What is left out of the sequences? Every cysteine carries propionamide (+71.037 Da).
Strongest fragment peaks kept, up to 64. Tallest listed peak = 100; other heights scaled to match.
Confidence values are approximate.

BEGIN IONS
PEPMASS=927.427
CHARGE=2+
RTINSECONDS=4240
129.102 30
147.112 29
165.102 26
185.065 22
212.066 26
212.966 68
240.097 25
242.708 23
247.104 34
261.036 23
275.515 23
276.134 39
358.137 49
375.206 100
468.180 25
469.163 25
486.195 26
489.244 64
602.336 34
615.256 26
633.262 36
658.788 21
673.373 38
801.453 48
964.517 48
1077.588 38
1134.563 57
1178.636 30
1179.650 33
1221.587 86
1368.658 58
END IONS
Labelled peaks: 147.112 y(1), 375.206 y(3), 489.244 y(4), 602.336 y(5), 673.373 y(6), 1134.563 y(10), 1221.587 y(11), 1368.658 y(12), 358.137 b(4), 486.195 b(5), 633.262 b(6), 129.102 y(1)-H2O, 212.066 b(3)-H2O, 468.180 b(5)-H2O, 469.163 b(5)-NH3, 615.256 b(6)-H2O, 276.134 int QF
Suggested sequence: DGGQQFSGEFQALNPMK
ID confidence: high
Modifications: none; Backbone bonds with an ion: 9 of 16; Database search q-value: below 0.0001; From protein: Maleylacetoacetate isomerase (GSTZ1, A0AAA9TXU3); Location: 160-176; Protein's organism: Bos taurus; Neutral mass: 1852.839 Da; Stretches of unproven order: D1-Q4, G8-Q11, P15-M16

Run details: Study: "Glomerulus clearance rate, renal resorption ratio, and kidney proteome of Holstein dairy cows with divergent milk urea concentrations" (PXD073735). The biological source of the sample is Bos taurus. Conditions of this sample: strain: German Holstein; material: kidney cortex and medulla; medium: total mixed ration, 15% crude protein. Enzyme: trypsin. Measurements were performed with Q Exactive HF as the instrument.